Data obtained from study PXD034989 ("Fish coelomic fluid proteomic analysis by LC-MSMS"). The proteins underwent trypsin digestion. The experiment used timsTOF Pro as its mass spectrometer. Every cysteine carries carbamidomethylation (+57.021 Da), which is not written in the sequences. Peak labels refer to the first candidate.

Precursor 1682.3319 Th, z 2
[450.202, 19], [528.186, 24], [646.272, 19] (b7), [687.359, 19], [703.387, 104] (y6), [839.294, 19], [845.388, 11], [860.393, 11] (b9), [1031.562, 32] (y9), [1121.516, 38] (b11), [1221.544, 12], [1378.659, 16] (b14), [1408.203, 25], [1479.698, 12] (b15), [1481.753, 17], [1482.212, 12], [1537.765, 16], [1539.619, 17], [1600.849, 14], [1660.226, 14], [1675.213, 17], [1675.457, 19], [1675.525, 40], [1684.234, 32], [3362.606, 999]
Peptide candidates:
1. DVTSGEGTINFSGLTPGMEYIYSLQPLFNGR (confidence 0.60)
2. another sequence or form (confidence 0.40)